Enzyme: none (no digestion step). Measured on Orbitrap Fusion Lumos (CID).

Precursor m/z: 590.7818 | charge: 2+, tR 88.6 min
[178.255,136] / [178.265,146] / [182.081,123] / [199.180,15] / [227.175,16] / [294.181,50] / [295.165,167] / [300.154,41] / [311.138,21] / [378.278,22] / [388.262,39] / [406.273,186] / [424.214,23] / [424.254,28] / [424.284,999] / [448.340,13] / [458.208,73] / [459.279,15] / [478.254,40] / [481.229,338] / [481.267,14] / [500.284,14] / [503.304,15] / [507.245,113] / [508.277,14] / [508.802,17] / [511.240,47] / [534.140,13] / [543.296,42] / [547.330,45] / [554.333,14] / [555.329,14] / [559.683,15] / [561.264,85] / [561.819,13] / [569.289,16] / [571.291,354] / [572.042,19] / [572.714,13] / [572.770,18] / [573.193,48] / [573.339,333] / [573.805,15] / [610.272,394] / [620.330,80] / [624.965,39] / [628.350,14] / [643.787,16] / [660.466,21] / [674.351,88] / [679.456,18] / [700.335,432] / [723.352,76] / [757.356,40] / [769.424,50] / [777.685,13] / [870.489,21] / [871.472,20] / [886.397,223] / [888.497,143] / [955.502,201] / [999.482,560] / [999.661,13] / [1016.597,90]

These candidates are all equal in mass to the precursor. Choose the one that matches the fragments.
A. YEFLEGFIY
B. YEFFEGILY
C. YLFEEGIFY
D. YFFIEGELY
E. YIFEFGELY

D. The b and y ion matches total 4 for A, 4 for B, 2 for C, 12 for D and 8 for E.

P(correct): 99%
Explained peaks: 999.48 [b8], 700.34 [b5], 610.27 [y5], 571.29 [b4], 481.23 [y4], 886.40 [b7], 295.17 [y2], 182.08 [y1], 723.35 [y6], 458.21 [b3], 543.30 [a4], 300.15 [IEG internal], 757.36 [b6], 311.14 [b2]